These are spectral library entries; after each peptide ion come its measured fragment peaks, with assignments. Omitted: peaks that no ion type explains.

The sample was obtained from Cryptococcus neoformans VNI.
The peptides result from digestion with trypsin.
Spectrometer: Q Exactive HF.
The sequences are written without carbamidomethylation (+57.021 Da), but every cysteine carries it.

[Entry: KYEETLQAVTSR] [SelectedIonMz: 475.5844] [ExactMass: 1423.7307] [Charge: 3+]
# Product m/z, norm. int., Ion
72.0813, 30, imm(V)
74.0606, 9, imm(T)
84.0449, 26, imm(E-H2O)
84.0813, 12, imm(K-NH3)
86.0969, 100, imm(L/I)
101.0713, 33, imm(Q)
102.0553, 3, imm(E)
136.0756, 17, imm(Y)
143.1178, 5, internal-AV-CO
171.1126, 4, internal-AV
175.1186, 6, y(1)
200.1025, 2, internal-QA
201.1232, 2, internal-VT
231.6369, 6, y(4)²⁺
242.1496, 4, internal-LQ
245.1236, 2, y(2)-NH3
262.1505, 8, y(2)
265.1178, 2, internal-YE-CO
293.1128, 2, internal-YE
317.1470, 2, b(5)-H2O²⁺
322.1792, 14, y(6)-H2O²⁺
331.1847, 3, y(6)²⁺
346.1715, 2, y(3)-NH3
363.1979, 47, y(3)
373.6891, 4, b(6)-H2O²⁺
382.6941, 3, b(6)²⁺
421.2072, 2, b(3)
462.2665, 32, y(4)
533.3035, 54, y(5)
550.2506, 4, b(4)
633.2869, 13, b(5)-H2O
644.3353, 10, y(6)-NH3
651.2974, 20, b(5)
661.3618, 15, y(6)
746.3721, 3, b(6)-H2O
764.3809, 8, b(6)
Est. probability: 99%

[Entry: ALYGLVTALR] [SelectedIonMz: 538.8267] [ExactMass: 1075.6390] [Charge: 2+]
# Product m/z, norm. int., Ion
72.0813, 10, imm(V)
86.0969, 74, imm(L/I)
136.0757, 92, imm(Y)
157.1335, 100, a(2)
175.1189, 8, y(1)
185.1283, 59, b(2)
185.1644, 3, internal-LV-CO
193.0971, 2, internal-YG-CO
201.1234, 2, internal-VT
213.1595, 3, internal-LV
221.0919, 14, internal-YG
249.1596, 4, internal-LY-CO
277.1543, 3, internal-LY
288.2029, 4, y(2)
334.1756, 18, internal-LYG
348.1910, 5, b(3)
359.2396, 11, y(3)
377.2169, 3, a(4)
405.2130, 14, b(4)
433.2433, 5, internal-YGLV
446.7656, 8, y(8)²⁺
460.2871, 48, y(4)
490.3015, 8, a(5)
518.2964, 5, b(5)
559.3555, 53, y(5)
672.4396, 13, y(6)
729.4608, 41, y(7)
892.5241, 12, y(8)
Est. probability: 99%

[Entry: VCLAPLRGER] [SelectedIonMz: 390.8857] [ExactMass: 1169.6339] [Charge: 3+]
# Product m/z, norm. int., Ion
70.0659, 32, imm(P)
72.0815, 100, imm(V)
84.0450, 10, imm(E-H2O)
86.0971, 76, imm(L/I)
102.0555, 7, imm(E)
175.1191, 26, y(1)
232.1113, 6, a(2)
260.1065, 14, b(2)
361.1832, 18, y(3)
364.2148, 5, y(6)²⁺
399.7327, 16, y(7)²⁺
456.2747, 44, y(8)²⁺
536.2903, 38, y(9)²⁺
Est. probability: 99%